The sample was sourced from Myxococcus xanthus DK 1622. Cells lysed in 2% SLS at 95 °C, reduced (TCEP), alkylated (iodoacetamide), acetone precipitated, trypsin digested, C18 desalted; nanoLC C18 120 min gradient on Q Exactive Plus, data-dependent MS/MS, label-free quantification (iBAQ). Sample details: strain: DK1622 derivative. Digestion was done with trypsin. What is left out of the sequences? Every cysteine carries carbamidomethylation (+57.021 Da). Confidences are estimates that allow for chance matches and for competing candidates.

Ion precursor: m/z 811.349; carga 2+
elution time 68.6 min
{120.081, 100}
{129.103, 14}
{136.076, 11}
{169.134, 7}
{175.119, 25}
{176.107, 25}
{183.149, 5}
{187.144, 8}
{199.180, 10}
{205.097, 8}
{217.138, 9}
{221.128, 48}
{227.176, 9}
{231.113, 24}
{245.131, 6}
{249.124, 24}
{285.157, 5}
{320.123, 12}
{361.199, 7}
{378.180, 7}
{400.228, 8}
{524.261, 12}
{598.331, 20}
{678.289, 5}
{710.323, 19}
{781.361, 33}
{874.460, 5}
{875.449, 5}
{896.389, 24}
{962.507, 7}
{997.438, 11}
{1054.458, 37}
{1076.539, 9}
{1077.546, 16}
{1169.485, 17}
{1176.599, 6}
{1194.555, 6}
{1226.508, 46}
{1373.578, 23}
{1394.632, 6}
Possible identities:
- FTFGDGTDAGEYWR, secure, 99%
Calculated mass: 1620.6845 Da
Intensity explained: 72%
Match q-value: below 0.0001
Source protein: Uncharacterized protein (MXAN_5162, Q1D208)
Organism: Myxococcus xanthus
Order not fixed by the main ion series: F1-T2, G10-E11
Fragment annotation: y1 at 175.119, y2 at 361.199, y3 at 524.261, y5 at 710.323, y6 at 781.361, y7 at 896.389, y8 at 997.438, y9 at 1054.458, y10 at 1169.485, y11 at 1226.508, y12 at 1373.578, b2 at 249.124, y12-H2O²⁺ at 678.289, b2-H2O at 231.113, b3-H2O at 378.180, a2 at 221.128, int(FG) at 205.097, int(FGD) at 320.123, F immonium at 120.081, Y immonium at 136.076